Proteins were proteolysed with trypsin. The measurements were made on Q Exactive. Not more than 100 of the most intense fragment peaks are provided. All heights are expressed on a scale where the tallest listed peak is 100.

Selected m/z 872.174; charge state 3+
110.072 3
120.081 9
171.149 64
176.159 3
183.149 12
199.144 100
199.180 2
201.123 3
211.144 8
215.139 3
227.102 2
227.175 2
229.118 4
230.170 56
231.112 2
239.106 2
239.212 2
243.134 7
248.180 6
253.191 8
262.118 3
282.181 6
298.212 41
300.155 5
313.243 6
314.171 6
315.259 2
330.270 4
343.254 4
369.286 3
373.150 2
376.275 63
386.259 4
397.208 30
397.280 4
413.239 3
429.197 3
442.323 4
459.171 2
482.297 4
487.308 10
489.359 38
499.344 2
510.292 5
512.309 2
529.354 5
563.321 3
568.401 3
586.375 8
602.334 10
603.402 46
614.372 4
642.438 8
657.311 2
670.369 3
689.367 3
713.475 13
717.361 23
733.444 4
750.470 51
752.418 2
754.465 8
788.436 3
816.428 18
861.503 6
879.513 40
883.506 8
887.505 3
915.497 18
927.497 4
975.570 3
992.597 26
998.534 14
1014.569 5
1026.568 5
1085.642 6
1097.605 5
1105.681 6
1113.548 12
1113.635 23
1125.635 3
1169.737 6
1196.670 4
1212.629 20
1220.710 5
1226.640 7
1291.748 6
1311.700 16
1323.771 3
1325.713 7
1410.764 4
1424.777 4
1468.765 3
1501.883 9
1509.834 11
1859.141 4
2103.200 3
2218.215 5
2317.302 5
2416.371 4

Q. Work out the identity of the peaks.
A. 376.275 is y1 +K[TMT6plex] | 489.359 is y2 +L | 603.402 is y3 +N | 750.470 is y4 +F | 879.513 is y5 +E | 992.597 is y6 +L | 1105.681 is y7 +I | 1220.710 is y8 +D | 1291.748 is y9 +A | 1501.883 is y11 +PI | 1859.141 is y12 +K[TMT6plex] | 2103.200 is y14 +DE | 2317.302 is y16 +VD | 2416.371 is y17 +V | 199.144 is b2 +VV | 298.212 is b3 +V | 397.280 is b4 +V | 512.309 is b5 +D | 1113.635 is b8 +DEK[TMT6plex] | 1323.771 is b10 +PI | 1509.834 is b12 +AD | 586.375 is y3-NH3 | 733.444 is y4-NH3 | 861.503 is y5-H2O | 975.570 is y6-NH3 | 171.149 is a2 | 369.286 is a4 | 1085.642 is a8 | 183.149 is internal PI-CO | 199.180 is internal IL-CO | 201.123 is internal DI-CO | 211.144 is internal PI | 215.139 is internal LE-CO | 227.175 is internal IL | 229.118 is internal DI | 243.134 is internal LE | 262.118 is internal FN | 282.181 is internal PIA | 300.155 is internal IAD | 314.171 is internal VVD | 397.208 is internal PIAD | 413.239 is internal VVVD | 429.197 is internal VVDD | 459.171 is internal VDDE | 487.308 is internal EK[TMT6plex] | 510.292 is internal PIADI | 568.401 is internal K[TMT6plex]PI | 602.334 is internal DEK[TMT6plex] | 717.361 is internal DDEK[TMT6plex] | 120.081 is F immonium | 230.170 is intact tag

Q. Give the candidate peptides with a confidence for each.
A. VVVVDDEK[TMT6plex]PIADILEFNLK[TMT6plex] (prob. 0.99)

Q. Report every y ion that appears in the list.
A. y1, y2, y3, y4, y5, y6, y7, y8, y9, y11, y12, y14, y16 and y17.

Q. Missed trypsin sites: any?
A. There are none.

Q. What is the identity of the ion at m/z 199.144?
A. The peak at m/z 199.144 is b2: the first 2 residues (VV), charge 1+.

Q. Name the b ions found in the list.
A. b2, b3, b4, b5, b8, b10 and b12.